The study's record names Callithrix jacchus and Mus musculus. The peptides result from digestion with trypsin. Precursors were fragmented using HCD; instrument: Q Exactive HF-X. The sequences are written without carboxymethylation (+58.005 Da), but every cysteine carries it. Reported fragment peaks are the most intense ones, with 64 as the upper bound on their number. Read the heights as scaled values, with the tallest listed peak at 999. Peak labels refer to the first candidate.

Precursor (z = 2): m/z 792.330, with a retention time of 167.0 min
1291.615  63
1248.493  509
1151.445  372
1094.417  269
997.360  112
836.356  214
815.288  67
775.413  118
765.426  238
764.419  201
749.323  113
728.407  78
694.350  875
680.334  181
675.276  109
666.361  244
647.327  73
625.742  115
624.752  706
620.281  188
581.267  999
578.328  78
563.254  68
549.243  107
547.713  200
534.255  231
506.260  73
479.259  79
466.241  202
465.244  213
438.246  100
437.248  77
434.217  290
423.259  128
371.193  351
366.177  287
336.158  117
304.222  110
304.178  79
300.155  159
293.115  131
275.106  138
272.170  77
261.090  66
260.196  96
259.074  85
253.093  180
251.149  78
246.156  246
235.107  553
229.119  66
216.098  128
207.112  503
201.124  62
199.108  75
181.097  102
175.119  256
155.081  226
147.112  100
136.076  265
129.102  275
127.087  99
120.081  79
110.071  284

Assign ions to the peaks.
- 175.119: y(1) +R
- 434.217: y(3) +MQ
- 549.243: y(4) +D
- 620.281: y(5) +A
- 749.323: y(6) +E
- 836.356: y(7) +S
- 997.360: y(8) +C
- 1094.417: y(9) +P
- 547.713: y(9) 2+
- 1151.445: y(10) +G
- 1248.493: y(11) +P
- 624.752: y(11) 2+
- 675.276: y(12) 2+ +T
- 235.107: b(2) +SF
- 336.158: b(3) +T
- 207.112: a(2)
- 120.081: imm F

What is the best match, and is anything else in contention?
SFTPGPCSEADMQR 99%

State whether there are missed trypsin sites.
Missed cleavages: none.